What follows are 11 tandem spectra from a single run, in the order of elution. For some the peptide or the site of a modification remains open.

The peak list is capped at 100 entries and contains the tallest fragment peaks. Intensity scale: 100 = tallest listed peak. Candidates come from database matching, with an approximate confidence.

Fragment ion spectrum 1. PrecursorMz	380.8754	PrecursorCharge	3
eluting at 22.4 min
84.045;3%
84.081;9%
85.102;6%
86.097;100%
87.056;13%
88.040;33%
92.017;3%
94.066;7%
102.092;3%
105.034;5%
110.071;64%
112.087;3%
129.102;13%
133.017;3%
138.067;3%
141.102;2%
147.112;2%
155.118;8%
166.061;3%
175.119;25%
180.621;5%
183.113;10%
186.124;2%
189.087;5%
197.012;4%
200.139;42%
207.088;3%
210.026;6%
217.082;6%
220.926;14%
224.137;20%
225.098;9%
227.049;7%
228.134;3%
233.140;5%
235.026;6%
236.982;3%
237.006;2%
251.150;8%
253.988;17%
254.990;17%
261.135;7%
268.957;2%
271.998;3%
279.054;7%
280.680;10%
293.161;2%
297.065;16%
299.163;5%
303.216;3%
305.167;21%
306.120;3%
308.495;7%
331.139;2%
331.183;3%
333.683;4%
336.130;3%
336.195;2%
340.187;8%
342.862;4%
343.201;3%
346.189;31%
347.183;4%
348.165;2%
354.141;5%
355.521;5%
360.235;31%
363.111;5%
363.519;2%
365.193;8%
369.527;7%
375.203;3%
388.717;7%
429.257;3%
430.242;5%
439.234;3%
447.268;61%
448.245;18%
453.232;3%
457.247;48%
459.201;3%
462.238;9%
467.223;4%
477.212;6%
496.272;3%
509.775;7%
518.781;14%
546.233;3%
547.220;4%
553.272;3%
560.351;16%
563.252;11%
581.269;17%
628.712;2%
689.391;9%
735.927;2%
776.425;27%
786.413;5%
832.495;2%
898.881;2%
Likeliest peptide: no reliable match

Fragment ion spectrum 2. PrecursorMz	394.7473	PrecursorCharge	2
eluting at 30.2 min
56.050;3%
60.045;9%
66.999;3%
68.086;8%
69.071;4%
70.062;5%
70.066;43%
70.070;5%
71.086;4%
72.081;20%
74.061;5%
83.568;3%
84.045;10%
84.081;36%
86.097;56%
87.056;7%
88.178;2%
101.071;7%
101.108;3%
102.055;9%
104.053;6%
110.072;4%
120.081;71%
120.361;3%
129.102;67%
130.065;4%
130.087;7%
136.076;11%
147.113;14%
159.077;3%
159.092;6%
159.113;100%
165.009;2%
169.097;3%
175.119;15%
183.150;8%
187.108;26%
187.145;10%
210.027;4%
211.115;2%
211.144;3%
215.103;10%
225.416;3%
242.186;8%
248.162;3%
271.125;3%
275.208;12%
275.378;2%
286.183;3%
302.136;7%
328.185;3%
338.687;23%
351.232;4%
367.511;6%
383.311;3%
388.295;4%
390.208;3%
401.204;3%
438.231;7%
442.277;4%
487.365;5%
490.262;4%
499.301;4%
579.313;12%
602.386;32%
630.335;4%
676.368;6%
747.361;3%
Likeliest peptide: VSVDIKK 30%
Fragment annotation: Imm-S 60.045 | Imm-V 72.081 | Imm-K-NH3 84.081 | Imm-L/I 86.097 | Imm-K 101.108 | y1-H2O 129.102 | y1-NH3 130.087 | y1 147.113 | a2 159.113 | b2-H2O 169.097 | b2 187.108 | y2 275.208 | int(SVD) 302.136 | int(VDI) 328.185 | y3 388.295 | b4 401.204 | y5 602.386

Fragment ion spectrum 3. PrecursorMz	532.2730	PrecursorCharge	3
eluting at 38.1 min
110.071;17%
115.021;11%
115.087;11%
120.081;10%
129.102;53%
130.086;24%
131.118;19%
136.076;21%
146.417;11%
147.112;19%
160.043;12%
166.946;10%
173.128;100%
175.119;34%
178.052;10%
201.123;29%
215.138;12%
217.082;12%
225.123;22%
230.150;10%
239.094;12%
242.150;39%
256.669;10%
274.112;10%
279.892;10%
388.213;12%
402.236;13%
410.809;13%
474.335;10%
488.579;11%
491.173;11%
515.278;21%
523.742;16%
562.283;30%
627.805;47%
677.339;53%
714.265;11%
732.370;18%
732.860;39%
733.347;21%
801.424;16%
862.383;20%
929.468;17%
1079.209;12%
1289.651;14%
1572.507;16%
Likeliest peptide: LQVMGHQENRPSAK 95%
Fragment annotation: Imm-H 110.071 | y1-H2O 129.102 | y1-NH3 130.086 | y1 147.112 | y2-NH3 201.123 | b2-NH3 225.123 | b2 242.150 | y4 402.236 | y10²⁺ 562.283 | y11²⁺ 627.805 | y12²⁺ 677.339 | y13-H2O²⁺ 732.370 | y13-NH3²⁺ 732.860 | y7 801.424 | y8 929.468

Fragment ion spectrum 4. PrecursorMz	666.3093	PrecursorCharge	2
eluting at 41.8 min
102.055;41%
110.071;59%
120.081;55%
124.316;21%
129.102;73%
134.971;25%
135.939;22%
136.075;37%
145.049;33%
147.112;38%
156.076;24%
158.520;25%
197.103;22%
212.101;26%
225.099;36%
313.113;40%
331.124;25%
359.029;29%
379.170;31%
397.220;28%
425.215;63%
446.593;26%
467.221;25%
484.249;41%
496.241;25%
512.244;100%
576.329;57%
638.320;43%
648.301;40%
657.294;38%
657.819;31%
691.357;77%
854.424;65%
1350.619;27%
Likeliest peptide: ESNFYDAEKTK 95%
Fragment annotation: a1 102.055 | Imm-F 120.081 | y1-H2O 129.102 | Imm-Y 136.075 | y1 147.112 | b3-H2O 313.113 | b3 331.124 | y5 576.329 | precursor-H2O²⁺ 657.294 | y6 691.357 | y7 854.424

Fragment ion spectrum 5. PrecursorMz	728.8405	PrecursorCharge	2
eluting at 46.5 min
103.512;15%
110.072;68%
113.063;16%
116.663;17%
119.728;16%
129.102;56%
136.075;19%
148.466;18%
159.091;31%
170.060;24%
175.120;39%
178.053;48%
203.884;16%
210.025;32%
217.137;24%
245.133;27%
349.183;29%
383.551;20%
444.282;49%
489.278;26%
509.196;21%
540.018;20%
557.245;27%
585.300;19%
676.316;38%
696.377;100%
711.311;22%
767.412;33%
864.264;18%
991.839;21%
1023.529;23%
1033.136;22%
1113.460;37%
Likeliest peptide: WSC[+57.0215]QQAPLHSSR 80%
Fragment annotation: Imm-H 110.072 | Imm-W 159.091 | y1 175.120 | y3 349.183 | y6 696.377 | y7 767.412 | y9 1023.529

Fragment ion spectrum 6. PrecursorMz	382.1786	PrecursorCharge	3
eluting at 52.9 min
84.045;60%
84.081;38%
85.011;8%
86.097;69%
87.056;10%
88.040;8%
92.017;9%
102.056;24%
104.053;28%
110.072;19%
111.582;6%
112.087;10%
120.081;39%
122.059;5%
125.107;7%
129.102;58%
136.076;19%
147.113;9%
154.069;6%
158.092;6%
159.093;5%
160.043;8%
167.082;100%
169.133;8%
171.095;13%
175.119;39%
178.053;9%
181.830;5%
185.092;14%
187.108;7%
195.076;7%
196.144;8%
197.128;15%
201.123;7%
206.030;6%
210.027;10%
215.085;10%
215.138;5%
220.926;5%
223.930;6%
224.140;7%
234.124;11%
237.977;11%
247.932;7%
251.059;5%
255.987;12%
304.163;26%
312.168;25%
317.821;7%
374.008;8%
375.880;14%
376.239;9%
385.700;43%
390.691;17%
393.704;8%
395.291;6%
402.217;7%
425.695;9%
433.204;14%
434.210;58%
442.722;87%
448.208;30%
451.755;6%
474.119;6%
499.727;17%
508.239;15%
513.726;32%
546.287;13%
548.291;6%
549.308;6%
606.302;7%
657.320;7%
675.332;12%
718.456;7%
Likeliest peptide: EMNFYRER 98%
Fragment annotation: Imm-E-H2O 84.045 | Imm-N 87.056 | a1 102.056 | Imm-M 104.053 | Imm-R-NH3 112.087 | Imm-F 120.081 | Imm-Y 136.076 | y1-NH3 158.092 | y1 175.119 | y2 304.163 | y4²⁺ 312.168 | y5²⁺ 385.700 | y6-NH3²⁺ 434.210 | y6²⁺ 442.722 | y7-NH3²⁺ 499.727 | y7²⁺ 508.239 | y4-NH3 606.302

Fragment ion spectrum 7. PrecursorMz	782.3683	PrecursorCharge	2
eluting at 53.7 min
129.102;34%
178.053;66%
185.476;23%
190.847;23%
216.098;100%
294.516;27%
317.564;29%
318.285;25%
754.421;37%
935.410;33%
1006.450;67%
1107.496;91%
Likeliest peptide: TNIQTANDDESLSR 90%
Fragment annotation: b2 216.098 | y8 935.410 | y9 1006.450 | y10 1107.496

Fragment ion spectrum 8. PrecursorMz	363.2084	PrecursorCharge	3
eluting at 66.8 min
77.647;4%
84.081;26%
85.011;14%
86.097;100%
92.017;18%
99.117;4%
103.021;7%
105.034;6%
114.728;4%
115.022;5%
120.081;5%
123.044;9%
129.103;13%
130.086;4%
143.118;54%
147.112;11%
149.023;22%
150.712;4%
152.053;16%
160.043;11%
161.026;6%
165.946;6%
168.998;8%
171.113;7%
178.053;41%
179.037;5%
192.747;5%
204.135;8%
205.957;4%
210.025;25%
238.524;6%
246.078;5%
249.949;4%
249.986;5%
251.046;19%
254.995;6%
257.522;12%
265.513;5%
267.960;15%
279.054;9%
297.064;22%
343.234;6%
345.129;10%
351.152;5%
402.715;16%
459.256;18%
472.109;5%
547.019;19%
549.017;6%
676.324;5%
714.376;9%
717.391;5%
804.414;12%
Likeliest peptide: GLLSDRLEGK 85%
Fragment annotation: Imm-K-NH3 84.081 | Imm-L/I 86.097 | y1-H2O 129.103 | y1-NH3 130.086 | a2 143.118 | y1 147.112 | b2 171.113 | y2 204.135 | y7²⁺ 402.715 | y8²⁺ 459.256 | y6 717.391 | y7 804.414

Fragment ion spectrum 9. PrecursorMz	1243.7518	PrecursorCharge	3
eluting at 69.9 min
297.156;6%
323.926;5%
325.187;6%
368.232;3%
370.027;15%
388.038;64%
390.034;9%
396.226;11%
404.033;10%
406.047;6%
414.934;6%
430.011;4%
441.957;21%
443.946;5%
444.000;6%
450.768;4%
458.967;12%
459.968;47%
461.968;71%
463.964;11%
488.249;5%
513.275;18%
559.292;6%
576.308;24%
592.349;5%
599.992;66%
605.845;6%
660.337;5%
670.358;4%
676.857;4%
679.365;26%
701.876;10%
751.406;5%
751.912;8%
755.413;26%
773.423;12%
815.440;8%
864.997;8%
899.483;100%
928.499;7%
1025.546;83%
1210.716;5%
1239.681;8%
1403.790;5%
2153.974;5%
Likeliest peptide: unassigned

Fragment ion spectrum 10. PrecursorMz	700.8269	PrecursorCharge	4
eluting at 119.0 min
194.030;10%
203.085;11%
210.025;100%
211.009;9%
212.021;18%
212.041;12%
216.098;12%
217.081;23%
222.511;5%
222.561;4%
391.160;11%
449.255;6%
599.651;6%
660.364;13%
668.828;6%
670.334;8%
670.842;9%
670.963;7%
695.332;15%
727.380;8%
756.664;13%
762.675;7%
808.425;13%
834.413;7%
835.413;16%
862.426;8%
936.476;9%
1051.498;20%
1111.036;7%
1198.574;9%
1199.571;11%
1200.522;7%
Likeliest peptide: no peptide assigned

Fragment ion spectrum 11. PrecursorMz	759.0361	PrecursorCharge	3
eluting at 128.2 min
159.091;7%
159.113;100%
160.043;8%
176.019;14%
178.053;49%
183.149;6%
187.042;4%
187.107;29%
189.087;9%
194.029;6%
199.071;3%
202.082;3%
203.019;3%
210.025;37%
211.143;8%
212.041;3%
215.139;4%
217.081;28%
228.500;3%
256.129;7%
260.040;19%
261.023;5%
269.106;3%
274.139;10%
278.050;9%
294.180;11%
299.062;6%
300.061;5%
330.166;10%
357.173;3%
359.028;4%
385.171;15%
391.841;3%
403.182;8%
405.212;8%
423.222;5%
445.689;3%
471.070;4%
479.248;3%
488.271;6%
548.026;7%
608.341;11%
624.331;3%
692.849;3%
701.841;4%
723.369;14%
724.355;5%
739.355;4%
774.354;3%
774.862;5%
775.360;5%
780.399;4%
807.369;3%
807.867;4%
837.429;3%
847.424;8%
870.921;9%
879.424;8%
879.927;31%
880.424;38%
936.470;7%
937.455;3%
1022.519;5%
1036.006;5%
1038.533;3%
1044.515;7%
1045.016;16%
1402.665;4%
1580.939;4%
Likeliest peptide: no confident match

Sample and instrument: Sample source (organism): Arabidopsis thaliana. Immunoprecipitation and mass spectrometry of Pol IV complexes from Arabidopsis flowers. NRPD1-3xFLAG variants (wild type, CYC to AAA, YPMF to AAAA) were expressed in nrpd1-3 mutants to test association with CLSY proteins. Non-transgenic wild type controls were used for CLSY IPs. Conditions of this sample: material: flowers, immunoprecipitated. The proteins underwent trypsin digestion. Which instrument? Q Exactive.